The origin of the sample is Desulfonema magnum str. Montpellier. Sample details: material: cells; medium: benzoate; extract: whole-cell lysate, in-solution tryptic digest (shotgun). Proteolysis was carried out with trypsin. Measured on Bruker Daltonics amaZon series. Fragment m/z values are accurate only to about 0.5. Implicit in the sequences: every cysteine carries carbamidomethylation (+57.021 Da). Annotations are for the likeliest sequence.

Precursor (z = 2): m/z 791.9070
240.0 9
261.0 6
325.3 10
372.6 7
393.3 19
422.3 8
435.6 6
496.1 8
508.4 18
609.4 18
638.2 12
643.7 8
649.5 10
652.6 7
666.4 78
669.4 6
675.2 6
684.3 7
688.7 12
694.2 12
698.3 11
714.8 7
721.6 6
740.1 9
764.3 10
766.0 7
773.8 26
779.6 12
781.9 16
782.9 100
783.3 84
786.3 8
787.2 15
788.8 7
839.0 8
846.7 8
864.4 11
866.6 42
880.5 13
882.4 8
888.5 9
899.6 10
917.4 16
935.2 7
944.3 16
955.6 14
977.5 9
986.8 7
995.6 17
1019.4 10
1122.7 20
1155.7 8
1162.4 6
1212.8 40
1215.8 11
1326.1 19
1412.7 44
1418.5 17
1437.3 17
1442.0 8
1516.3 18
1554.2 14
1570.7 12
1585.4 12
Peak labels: 393.3 = y3 | 508.4 = y4 | 609.4 = y5 | 666.4 = y6 | 779.6 = y7 | 782.9 = precursor-H2O^2 | 866.6 = y8 | 899.6 = b9-H2O | 917.4 = b9 | 977.5 = y9-H2O | 995.6 = y9 | 1155.7 = y10 | 1212.8 = y11 | 1412.7 = y13
What it could be:
1) LGSIGCESLGTDFVK [confident]
Elemental formula: C68H111N17O24S | Theoretical neutral mass: 1581.7709 Da | Error: +18.1 ppm | Share of listed intensity explained: 41% | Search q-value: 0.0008 | From protein: AMP-dependent synthetase/ligase (dnm_067740, A0A975BSC3) | Location: 333-347 | Protein's organism: Desulfonema magnum